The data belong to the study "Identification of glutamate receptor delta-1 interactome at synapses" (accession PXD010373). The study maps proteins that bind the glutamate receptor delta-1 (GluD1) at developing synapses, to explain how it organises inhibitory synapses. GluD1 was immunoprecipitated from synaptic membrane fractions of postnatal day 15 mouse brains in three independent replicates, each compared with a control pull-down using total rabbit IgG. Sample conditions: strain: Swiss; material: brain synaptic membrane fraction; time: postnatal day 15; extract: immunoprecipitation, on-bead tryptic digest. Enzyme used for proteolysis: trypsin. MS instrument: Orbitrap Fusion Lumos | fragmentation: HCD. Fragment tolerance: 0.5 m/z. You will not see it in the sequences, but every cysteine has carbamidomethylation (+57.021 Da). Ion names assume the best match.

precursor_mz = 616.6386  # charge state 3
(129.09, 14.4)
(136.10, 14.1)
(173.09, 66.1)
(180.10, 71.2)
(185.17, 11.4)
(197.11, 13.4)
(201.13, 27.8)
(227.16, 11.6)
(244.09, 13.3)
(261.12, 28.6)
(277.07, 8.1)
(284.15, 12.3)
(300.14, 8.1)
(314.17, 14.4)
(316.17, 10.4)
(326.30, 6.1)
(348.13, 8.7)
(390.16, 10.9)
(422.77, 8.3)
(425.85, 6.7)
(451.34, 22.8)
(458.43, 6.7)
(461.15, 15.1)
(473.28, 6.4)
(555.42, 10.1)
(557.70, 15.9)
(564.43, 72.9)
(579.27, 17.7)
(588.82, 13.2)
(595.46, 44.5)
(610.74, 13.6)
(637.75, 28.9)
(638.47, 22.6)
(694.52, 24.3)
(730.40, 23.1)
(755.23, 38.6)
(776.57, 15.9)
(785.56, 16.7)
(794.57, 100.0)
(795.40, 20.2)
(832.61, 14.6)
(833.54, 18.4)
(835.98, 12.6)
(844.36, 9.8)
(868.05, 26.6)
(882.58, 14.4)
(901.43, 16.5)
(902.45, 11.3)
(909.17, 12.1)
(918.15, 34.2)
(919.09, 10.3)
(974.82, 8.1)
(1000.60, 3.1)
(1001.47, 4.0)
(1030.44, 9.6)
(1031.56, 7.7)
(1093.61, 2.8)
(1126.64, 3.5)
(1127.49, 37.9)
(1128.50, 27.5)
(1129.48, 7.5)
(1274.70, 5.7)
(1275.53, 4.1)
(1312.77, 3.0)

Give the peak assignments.
y6 at 844.36; y6 2+ at 422.77; y7 at 901.43; y7 2+ at 451.34; y8 at 1030.44; y9 at 1127.49; y9 2+ at 564.43; y10 at 1274.70; y10 2+ at 637.75; y10 3+ at 425.85; y11 2+ at 694.52; y13 2+ at 794.57; y14 2+ at 868.05; y14 3+ at 579.27; b2 at 261.12; b3 at 390.16; b4 at 461.15; y1-H2O at 129.09; y9-H2O 2+ at 555.42; y13-H2O 2+ at 785.56; p-H2O 3+ at 610.74; y7 iso1 at 902.45; y8 iso1 at 1031.56; y9 iso1 at 1128.50; y10 iso1 at 1275.53

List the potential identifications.
LM[Oxidation]EALFPEGPERWEK
Confidence: 0.99

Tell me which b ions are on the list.
b2, b3 and b4.

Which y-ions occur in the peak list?
y6, y7, y8, y9, y10, y11, y13 and y14.

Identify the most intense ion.
The peak at m/z 794.57 is y13 2+: the last 13 residues (EALFPEGPERWEK), charge 2+.